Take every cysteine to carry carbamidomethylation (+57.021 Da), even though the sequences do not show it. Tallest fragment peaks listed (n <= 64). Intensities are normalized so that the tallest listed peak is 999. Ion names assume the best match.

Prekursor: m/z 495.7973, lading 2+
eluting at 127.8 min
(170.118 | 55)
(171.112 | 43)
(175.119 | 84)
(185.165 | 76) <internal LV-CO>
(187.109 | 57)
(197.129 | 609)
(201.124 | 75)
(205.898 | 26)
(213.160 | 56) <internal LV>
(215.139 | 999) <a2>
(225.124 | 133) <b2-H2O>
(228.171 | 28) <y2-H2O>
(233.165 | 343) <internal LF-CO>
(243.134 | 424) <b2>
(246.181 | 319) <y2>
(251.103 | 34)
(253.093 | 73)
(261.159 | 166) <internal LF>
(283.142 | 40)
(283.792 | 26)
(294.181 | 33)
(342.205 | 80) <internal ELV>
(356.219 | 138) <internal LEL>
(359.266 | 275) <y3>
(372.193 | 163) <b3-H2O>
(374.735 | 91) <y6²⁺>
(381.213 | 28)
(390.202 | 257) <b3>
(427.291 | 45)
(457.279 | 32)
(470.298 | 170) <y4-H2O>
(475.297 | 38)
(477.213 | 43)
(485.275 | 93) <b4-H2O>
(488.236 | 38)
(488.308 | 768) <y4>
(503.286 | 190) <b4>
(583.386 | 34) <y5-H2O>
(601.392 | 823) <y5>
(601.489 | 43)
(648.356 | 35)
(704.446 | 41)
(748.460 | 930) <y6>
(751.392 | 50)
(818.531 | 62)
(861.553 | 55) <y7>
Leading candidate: ELFLELVK
P(correct): 99%
Modifications: none; Formula: C48H79N9O13; Monoisotopic mass: 989.5797 Da; Precursor error: +0.3 ppm; Intensity explained: 80%; Backbone bonds with an ion: 6 of 7; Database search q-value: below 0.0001; From protein: Aminomethyltransferase (gcvT, O67441); Protein's organism: Aquifex aeolicus

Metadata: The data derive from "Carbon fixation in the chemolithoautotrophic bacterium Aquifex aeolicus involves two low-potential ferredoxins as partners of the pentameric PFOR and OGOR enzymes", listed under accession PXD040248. Sample species: Aquifex aeolicus. Recorded for this sample: strain: VF5; material: cells; medium: SME mineral medium with thiosulfate under H2/CO2; time: late exponential phase; extract: total protein extract (5% SDS), S-Trap digestion. Protein cleavage by trypsin. Instrument: Q Exactive (fragmentation by HCD).